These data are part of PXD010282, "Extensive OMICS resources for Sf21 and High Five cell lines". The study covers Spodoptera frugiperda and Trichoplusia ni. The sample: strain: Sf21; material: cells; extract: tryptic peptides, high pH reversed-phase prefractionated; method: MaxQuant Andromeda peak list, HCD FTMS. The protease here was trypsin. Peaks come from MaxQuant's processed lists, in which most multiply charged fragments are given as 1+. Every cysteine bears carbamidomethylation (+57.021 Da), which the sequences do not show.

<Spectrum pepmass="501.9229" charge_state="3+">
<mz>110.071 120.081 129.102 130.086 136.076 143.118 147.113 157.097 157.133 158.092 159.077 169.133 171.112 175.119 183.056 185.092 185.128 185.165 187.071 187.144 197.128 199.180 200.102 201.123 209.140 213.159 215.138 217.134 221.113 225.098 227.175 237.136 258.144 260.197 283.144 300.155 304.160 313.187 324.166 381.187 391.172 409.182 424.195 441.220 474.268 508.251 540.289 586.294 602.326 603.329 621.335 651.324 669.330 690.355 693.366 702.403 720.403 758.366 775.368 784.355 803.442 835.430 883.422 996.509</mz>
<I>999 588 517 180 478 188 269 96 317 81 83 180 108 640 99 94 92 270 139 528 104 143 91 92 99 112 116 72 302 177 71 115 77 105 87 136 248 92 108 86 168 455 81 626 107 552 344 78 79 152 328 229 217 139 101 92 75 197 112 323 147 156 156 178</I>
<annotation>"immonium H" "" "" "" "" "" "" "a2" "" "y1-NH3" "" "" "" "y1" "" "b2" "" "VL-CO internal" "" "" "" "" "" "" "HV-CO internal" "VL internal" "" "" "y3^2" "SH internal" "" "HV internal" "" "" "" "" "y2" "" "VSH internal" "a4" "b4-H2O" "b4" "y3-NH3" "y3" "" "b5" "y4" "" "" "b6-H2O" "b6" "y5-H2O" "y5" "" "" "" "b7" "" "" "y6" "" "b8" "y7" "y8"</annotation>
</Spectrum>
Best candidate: (fo)-GVSHVLVDEVHER - fairly high
Molecular formula: C64H102N20O22 | Precursor error: -0.6 ppm | Backbone bonds with an ion: 10 of 12 | Observed mass: 1502.747 Da